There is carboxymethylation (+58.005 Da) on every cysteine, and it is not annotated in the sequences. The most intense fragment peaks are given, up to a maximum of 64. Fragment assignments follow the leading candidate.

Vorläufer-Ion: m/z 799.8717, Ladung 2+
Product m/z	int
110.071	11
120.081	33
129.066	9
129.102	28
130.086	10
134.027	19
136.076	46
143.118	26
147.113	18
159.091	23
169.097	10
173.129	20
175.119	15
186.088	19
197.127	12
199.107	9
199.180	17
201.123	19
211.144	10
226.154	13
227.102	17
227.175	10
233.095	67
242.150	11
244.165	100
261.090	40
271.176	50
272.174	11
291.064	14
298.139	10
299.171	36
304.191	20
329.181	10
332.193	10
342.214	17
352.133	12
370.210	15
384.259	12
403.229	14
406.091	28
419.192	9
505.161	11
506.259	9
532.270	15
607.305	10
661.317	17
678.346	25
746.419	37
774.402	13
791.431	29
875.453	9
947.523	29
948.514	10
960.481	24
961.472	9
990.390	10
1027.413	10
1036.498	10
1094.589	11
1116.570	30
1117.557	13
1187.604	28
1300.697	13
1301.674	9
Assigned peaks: 120.081 Imm-F; 129.102 y1-18; 130.086 y1-17; 147.113 y1; 226.154 y2-18; 233.095 a2; 244.165 y2; 261.090 b2; 406.091 internal CED; 419.192 internal DFGV; 505.161 b4; 506.259 y4; 607.305 y5; 661.317 y6-17; 678.346 y6; 774.402 y7-17; 791.431 y7; 947.523 y9; 1094.589 y10
Peptide matches:
1. VCEDFGVIATFDPK (prob. 99%)
Modified residues: only the fixed ones

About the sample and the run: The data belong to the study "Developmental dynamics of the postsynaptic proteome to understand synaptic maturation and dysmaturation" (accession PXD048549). The study covers Callithrix jacchus and Mus musculus. Sample conditions: health: normal; time: adult; extract: postsynaptic density fraction. Proteolysis was carried out with trypsin. Fragmentation: HCD; instrument: Q Exactive HF-X.